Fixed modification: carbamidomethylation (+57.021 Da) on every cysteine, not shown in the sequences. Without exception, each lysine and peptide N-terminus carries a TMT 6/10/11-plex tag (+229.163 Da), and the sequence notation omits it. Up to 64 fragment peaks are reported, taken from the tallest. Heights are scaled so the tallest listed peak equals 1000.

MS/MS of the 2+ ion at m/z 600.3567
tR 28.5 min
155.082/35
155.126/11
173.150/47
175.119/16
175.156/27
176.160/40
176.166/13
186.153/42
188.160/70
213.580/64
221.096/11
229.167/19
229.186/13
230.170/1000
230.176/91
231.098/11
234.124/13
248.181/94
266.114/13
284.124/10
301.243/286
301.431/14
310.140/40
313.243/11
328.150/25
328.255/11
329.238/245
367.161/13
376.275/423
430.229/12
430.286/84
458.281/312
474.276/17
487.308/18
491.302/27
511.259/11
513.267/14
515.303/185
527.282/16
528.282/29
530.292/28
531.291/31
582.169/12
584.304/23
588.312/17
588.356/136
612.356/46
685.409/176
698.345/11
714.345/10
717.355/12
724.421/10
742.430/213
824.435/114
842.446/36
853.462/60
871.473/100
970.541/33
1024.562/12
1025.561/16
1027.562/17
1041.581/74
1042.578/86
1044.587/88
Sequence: VEGPPDK
Probability correct: 99%
Modifications: only the fixed ones
Molecular formula: C48[13C]8H92N10[15N]2O16
Matched intensity: 74%
Bond coverage: 6 of 6
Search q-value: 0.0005
Protein's organism: Mus musculus
Neutral mass: 1198.699 Da
Order not fixed by the main ion series: none
Assignments: y1+ +K at 376.275 | y2+ +D at 491.302 | y3+ +P at 588.356 | y4+ +P at 685.409 | y5+ +G at 742.430 | y6+ +E at 871.473 | b1+ +V at 329.238 | b2+ +E at 458.281 | b3+ +G at 515.303 | b4+ +P at 612.356 | b6+ +PD at 824.435 | y2-NH3+ at 474.276 | y5-H2O+ at 724.421 | y6-H2O+ at 853.462 | a1+ at 301.243 | a2+ at 430.286 | a3+ at 487.308 | GP internal at 155.082 | EGP-H2O internal at 266.114 | EGP internal at 284.124 | PPD internal at 310.140 | GPPD internal at 367.161 | tag ion at 230.170

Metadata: Taxonomy: Mus musculus. Sample details: run type: fraction series; material: hippocampus; time: 12 months of age; extract: RIPA-insoluble fraction (8 M urea, 2% SDS); tmt mix: wild type and N40K transgenic; fraction: 32. Proteolysis was carried out with trypsin. Fragmentation: HCD; instrument: Q Exactive HF.